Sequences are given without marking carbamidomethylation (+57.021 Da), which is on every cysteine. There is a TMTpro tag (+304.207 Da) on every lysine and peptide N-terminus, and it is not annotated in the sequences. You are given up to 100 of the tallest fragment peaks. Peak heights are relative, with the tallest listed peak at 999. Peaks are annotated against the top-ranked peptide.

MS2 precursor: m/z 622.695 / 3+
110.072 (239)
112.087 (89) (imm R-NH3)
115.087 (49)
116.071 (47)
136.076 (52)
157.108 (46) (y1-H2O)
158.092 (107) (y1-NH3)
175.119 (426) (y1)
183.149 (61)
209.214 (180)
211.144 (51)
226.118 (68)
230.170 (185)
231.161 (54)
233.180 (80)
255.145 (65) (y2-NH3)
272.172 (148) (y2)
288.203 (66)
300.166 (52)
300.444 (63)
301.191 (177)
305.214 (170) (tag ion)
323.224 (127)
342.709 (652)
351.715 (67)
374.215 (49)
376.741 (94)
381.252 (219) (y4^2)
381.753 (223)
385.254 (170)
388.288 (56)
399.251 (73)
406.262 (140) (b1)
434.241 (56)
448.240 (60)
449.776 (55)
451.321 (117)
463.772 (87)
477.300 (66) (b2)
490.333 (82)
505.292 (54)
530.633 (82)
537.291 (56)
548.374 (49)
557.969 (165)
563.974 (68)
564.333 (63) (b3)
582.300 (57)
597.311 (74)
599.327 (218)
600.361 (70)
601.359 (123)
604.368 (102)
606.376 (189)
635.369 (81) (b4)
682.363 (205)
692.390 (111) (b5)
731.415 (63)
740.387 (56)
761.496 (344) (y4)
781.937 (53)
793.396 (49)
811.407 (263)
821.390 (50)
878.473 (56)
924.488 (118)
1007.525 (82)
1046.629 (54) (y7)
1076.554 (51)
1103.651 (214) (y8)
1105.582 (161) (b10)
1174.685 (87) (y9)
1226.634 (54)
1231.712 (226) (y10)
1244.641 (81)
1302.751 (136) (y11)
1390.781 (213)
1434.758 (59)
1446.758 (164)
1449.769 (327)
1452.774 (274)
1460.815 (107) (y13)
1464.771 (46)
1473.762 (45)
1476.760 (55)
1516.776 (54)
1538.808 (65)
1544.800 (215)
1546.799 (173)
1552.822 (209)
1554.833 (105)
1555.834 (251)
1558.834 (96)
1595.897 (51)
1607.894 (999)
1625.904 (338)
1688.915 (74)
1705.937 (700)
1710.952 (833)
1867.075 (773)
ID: TASAGAGGIDGKPR
Confidence: almost certain, 99%
Next best: none close
PTMs: only the fixed ones
Monoisotopic mass: 1865.0616 Da
Species: Homo sapiens
Peptide ends: one end was not made by the enzyme
Residues whose order the peaks leave open: G8-D10, G11-K12

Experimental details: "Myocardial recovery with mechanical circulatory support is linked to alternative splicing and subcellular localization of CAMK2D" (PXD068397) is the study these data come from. This one is from Homo sapiens. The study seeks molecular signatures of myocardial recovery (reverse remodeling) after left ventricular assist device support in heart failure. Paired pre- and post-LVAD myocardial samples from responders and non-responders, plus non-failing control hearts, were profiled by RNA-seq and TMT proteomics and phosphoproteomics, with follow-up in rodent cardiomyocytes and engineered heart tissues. The peptides result from digestion with trypsin. The mass spectrometer used for acquisition was Q Exactive HF-X. The peak lists were processed by MaxQuant, which moves fragments of known charge to their 1+ m/z.